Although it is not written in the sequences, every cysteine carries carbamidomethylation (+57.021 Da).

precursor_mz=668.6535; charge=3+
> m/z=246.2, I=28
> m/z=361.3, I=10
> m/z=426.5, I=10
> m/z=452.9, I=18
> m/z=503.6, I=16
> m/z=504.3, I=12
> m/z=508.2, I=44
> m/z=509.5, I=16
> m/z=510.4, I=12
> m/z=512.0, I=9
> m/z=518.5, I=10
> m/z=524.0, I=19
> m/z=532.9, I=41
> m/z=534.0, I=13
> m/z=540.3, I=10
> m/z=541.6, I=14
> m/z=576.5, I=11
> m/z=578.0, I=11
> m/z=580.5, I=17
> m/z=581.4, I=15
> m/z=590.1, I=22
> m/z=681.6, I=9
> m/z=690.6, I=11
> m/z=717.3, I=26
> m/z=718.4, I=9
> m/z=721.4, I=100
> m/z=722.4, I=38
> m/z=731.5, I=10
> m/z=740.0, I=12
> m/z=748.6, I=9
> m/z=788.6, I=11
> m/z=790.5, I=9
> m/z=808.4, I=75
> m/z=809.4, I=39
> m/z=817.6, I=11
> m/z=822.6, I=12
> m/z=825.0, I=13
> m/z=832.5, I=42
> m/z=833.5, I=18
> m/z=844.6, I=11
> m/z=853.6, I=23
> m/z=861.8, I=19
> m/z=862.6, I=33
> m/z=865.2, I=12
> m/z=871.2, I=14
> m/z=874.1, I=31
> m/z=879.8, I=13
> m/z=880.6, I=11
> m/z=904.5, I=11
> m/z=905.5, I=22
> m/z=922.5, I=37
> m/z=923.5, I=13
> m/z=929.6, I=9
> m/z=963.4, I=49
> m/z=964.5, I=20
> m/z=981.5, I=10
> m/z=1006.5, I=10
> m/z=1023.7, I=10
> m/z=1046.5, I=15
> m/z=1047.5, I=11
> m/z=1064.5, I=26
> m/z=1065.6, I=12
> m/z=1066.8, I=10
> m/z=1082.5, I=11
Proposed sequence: EQLNHIDMTNSGGVFDVK
Match probability: 0.99
Calculated mass: 2002.9418 Da
Mass error: -1.6 ppm
Share of listed intensity explained: 56%
Bond coverage: 11 of 17
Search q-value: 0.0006
Taxon: Bdellovibrio bacteriovorus
Neutral mass: 2002.939 Da
Order taken from the database: E1-Q2, N4-D7, G12-V14
Fragment annotation: 246.2 is y2, 361.3 is y3 or y7^2+, 508.2 is y4, 532.9 is b9-H2O^2+, 578.0 is y11^2+, 721.4 is y7, 722.4 is y7 isotope, 740.0 is b14-H2O^2+, 808.4 is y8, 809.4 is y8 isotope, 817.6 is y15^2+, 822.6 is b15^2+, 832.5 is b7-H2O, 833.5 is b7-H2O isotope, 874.1 is y16^2+, 922.5 is y9, 923.5 is y9 isotope, 929.6 is b17^2+, 963.4 is b8-H2O, 981.5 is b8, 1006.5 is y10-NH3, 1023.7 is y10, 1064.5 is b9-H2O, 1065.6 is b9-H2O isotope, 1082.5 is b9

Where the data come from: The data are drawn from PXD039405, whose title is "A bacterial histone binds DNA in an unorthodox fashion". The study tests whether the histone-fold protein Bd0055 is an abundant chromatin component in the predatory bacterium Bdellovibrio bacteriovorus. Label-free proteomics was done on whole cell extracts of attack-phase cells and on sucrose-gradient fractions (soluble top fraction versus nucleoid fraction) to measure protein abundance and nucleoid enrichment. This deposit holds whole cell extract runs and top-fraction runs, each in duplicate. Experimental condition: organism: Bdellovibrio bacteriovorus; material: cells; extract: sucrose gradient top fraction (soluble cytosolic proteins); method: LTQ Orbitrap Velos, CID, 120 min stepped gradient. Digest: trypsin. Which fragmentation method? CID. Fragment masses are of low resolution, good to about 0.5 m/z.